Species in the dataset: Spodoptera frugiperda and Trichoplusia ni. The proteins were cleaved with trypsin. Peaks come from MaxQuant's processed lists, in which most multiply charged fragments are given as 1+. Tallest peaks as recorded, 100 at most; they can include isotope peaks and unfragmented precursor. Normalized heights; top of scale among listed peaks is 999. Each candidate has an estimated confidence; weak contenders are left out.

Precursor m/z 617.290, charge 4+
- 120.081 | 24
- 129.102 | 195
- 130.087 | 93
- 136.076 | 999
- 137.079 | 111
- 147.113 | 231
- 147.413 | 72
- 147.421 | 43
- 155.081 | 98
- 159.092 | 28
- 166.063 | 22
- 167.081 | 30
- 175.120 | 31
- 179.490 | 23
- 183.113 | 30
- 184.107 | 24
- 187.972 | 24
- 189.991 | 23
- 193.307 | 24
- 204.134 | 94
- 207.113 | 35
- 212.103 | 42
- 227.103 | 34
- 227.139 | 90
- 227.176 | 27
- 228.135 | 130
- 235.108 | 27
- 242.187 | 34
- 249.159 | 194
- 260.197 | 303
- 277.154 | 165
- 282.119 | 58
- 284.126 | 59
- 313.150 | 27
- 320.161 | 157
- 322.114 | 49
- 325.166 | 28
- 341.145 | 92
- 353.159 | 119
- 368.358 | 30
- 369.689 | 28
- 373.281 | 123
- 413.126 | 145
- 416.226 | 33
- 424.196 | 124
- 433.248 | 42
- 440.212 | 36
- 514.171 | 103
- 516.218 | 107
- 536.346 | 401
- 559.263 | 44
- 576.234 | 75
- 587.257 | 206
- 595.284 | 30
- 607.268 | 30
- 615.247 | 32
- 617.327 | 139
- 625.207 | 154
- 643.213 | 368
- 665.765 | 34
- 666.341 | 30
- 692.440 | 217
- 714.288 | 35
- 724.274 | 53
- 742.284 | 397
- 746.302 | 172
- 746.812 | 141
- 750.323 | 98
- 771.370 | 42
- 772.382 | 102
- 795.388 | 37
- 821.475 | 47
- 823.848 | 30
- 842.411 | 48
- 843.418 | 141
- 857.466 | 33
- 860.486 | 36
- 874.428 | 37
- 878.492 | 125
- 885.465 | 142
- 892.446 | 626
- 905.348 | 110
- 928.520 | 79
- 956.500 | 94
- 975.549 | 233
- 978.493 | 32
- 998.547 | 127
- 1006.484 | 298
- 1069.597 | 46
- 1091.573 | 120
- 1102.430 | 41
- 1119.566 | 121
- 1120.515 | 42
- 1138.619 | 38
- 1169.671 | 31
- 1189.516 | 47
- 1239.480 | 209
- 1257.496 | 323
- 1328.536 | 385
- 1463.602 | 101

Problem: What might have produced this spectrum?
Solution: DC[Carbamidomethyl]HTEVYAGSHAYPGEGVYILK
Match confidence: very strong, 99%

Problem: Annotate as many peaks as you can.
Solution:
mz,ion
129.102,y1-H2O
130.087,y1-NH3
136.076,Imm-Y
137.079,Imm-Y M+1
147.113,y1
155.081,PG internal
207.113,YA-CO internal
227.176,IL internal
235.108,YA internal
242.187,y2-H2O
249.159,YI-CO internal
260.197,y2
277.154,YI internal
282.119,GSH internal
284.126,PGE internal
320.161,GVY internal
322.114,b5++
341.145,PGEG internal
353.159,AGSH internal
373.281,y3
413.126,b3
433.248,GVYI internal
440.212,PGEGV internal
514.171,b4
536.346,y4
625.207,b5-H2O
643.213,b5
692.440,y6
714.288,a6
724.274,b6-H2O
742.284,b6
746.302,b13++
821.475,y7
860.486,y8-H2O
878.492,y8
905.348,b7
975.549,y9
1102.430,b10-H2O
1138.619,y10
1239.480,b11-H2O
1257.496,b11
1328.536,b12